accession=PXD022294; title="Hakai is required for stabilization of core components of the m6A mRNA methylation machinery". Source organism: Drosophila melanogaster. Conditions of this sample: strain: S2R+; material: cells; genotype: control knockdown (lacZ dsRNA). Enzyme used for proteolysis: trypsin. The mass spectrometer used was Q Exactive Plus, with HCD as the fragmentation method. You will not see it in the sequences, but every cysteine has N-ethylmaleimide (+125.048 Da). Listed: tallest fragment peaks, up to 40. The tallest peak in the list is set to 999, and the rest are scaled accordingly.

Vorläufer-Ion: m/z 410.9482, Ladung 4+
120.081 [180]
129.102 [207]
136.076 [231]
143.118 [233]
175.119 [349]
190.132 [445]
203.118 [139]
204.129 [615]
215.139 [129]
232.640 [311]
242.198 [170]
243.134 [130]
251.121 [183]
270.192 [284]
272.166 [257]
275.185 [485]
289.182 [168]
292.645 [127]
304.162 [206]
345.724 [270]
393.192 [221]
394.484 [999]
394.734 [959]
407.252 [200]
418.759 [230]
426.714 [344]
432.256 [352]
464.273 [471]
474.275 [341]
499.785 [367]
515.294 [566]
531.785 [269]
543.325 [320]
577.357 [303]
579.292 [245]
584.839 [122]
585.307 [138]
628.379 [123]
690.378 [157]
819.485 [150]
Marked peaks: 120.081 is immonium F, 129.102 is y1-H2O+, 136.076 is immonium Y, 426.714 is y7++
Possible peptides:
  M(+15.99)LHDYIGEDTFRK - 60%
Measured neutral mass: 1639.764 Da
Probable co-eluting peptide: RIHGILEQIM(+15.99)KER/4 at m/z 410.48, with 175.119 is y1+, 270.192 is b2+, 304.162 is y2+, 407.252 is b3+, 432.256 is y3+, 464.273 is b4+, 577.357 is b5+, 579.292 is y4+, 819.485 is b7+